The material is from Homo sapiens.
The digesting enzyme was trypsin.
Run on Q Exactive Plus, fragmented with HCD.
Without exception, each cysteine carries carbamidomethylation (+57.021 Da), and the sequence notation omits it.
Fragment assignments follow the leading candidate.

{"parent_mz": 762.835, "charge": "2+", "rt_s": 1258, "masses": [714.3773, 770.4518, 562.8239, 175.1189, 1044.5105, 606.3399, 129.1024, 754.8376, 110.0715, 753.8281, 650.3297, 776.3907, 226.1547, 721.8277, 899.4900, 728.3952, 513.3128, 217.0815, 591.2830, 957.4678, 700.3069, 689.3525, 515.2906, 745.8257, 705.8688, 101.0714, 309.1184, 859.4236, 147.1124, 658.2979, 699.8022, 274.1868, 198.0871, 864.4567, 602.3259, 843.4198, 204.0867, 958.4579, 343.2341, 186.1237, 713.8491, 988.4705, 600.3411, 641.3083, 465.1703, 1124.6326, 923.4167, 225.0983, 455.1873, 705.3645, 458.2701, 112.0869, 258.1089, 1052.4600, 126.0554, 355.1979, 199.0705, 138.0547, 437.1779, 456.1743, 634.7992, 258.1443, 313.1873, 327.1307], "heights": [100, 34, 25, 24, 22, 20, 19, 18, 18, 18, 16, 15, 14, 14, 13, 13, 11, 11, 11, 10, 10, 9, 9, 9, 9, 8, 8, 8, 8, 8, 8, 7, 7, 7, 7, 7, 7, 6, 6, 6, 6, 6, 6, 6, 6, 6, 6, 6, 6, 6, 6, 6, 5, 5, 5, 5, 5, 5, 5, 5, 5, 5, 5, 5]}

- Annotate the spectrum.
  175.1189 is y1 +R; 274.1868 is y2 +V; 458.2701 is y4 +PS; 515.2906 is y5 +G; 602.3259 is y6 +S; 689.3525 is y7 +S; 776.3907 is y8 +S; 923.4167 is y9 +M[Oxidation]; 1052.4600 is y10 +E; 859.4236 is y9-CH4SO; 988.4705 is y10-CH4SO; 198.0871 is b2-H2O; 199.0705 is b2-NH3; 327.1307 is b3-NH3; 455.1873 is b4-H2O; 456.1743 is b4-NH3; 101.0714 is a1; 753.8281 is parent-H2O^2+; 112.0869 is imm(R-NH3)

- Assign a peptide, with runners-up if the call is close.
  1. QSQEEM[Oxidation]SSSGPSVR	0.99

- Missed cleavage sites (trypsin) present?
  No site was missed.

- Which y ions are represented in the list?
  y1, y2, y4, y5, y6, y7, y8, y9 and y10.

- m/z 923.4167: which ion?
  The ion at m/z 923.4167 is y9, corresponding to the last 9 residues (MSSSGPSVR), charge 1+.